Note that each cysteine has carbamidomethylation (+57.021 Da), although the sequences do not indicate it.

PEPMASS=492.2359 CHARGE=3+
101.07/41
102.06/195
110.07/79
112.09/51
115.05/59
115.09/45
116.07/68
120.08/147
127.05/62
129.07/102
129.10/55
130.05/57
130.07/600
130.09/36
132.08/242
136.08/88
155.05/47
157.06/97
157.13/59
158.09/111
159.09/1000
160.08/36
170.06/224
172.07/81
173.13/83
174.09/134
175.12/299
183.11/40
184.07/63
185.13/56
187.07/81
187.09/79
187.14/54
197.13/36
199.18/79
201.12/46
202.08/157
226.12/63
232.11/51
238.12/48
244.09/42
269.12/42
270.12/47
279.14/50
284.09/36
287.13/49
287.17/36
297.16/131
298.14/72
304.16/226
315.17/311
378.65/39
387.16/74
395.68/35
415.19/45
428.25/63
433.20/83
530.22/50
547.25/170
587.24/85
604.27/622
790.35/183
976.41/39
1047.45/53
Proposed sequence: NSLIAGEWGNEER
ID confidence: very high, 99%
Modified residues: none; Elemental formula: C62H95N19O23; Precursor error: +0.7 ppm; Intensity explained: 66%; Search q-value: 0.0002
Ions assigned: y1 175.12; y2 304.16; y3 433.20; y4 547.25; y5 604.27; y6 790.35; y6²⁺ 395.68; y8 976.41; y9 1047.45; b2 202.08; b3 315.17; b4 428.25; y1-NH3 158.09; y2-NH3 287.13; y3-H2O 415.19; y4-NH3 530.22; y5-NH3 587.24; y6-NH3²⁺ 387.16; b2-H2O 184.07; b3-H2O 297.16; b3-NH3 298.14; a2 174.09; a3 287.17; internal AG-CO 101.07; internal AG 129.07; internal IA-CO 157.13; internal GN 172.07; internal SL-CO 173.13; internal SL-H2O 183.11; internal IA 185.13; internal GE 187.07; internal SL 201.12; internal NE 244.09; Imm-E 102.06; Imm-R-NH3 112.09; Imm-W 159.09

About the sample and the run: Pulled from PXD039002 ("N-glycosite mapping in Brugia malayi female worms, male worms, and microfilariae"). The sample was taken from Brugia malayi. The sample: material: microfilariae; time: microfilariae; treatment: PNGase F deglycosylation in 18O water; extract: total tryptic peptides (no enrichment). For digestion, trypsin was used. Mass spectrometer Q Exactive, fragmentation HCD.